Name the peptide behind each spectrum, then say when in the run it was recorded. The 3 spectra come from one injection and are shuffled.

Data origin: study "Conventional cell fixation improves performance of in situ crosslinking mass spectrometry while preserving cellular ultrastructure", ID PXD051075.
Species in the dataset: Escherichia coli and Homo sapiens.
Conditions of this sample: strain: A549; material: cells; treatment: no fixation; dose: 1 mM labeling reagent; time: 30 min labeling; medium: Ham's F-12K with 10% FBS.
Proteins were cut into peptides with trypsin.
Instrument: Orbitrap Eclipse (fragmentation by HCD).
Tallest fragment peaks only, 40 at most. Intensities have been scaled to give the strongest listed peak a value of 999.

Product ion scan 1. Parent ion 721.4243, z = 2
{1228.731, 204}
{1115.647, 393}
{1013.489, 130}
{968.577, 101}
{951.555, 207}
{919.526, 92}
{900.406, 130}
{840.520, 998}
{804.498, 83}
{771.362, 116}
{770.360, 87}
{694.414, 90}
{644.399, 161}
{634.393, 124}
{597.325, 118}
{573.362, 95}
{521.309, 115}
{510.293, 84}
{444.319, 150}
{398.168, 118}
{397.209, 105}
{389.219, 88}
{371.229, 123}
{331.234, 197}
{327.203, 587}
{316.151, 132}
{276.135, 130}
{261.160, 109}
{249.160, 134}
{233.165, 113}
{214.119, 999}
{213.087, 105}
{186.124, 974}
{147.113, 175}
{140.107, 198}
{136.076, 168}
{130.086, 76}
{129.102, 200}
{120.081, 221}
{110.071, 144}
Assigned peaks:
mz,ion
147.113,y1
331.234,y2
444.319,y3
573.362,y4
644.399,y5
840.520,y7
968.577,y8
1115.647,y9
1228.731,y10
214.119,b2
327.203,b3
129.102,y1-H2O
130.086,y1-NH3
951.555,y8-NH3
186.124,a2
233.165,int(IF-CO)
261.160,int(IF)
276.135,int(FQ)
389.219,int(IFQ)
397.209,int(PVAE)
510.293,int(PVAEL)
694.414,int(PVAELK[+56.0262])
120.081,immonium F
Rank 1: NVIFQPVAELK[+56.0262]K
Certainty: high
Recorded at 124.3 min

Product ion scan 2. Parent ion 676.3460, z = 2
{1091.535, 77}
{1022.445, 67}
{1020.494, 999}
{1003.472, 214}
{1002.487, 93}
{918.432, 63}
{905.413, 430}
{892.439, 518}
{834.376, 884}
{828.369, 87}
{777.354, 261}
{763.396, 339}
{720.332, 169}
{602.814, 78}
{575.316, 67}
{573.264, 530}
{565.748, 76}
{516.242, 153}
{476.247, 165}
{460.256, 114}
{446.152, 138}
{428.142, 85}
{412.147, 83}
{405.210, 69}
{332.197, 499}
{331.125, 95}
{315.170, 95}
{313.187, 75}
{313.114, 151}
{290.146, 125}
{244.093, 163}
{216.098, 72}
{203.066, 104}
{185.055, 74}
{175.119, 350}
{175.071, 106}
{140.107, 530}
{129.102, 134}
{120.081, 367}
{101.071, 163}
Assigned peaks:
mz,ion
175.119,y1
405.210,y3
476.247,y4
575.316,y5
763.396,y7
892.439,y8
1020.494,y9
602.814,y10(2+)
332.197,b2
460.256,b3
1002.487,y9-H2O
1003.472,y9-NH3
315.170,b2-NH3
313.187,int(K[+56.0262]Q)
101.071,immonium Q
120.081,immonium F
Rank 1: FK[+56.0262]QESTVATER
Certainty: high
Recorded at 45.2 min

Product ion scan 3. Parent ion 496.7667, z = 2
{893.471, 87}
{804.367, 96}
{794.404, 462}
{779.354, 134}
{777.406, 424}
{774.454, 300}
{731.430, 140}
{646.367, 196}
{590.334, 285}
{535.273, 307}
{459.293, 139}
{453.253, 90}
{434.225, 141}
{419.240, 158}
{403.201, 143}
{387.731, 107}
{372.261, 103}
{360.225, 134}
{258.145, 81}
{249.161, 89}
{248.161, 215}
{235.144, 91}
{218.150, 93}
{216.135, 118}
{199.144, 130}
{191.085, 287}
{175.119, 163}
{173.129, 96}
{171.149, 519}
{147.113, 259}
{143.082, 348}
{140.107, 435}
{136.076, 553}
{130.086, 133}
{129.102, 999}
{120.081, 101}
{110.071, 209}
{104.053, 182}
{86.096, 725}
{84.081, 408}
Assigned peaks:
mz,ion
147.113,y1
218.150,y2
360.225,y4
459.293,y5
590.334,y6
774.454,y7
387.731,y7(2+)
453.253,y8(2+)
403.201,b3
129.102,y1-H2O
130.086,y1-NH3
191.085,a2
84.081,immonium K-NH3
104.053,immonium M
Rank 1: SMK[+56.0262]MVAAAK
Certainty: high
Recorded at 44.3 min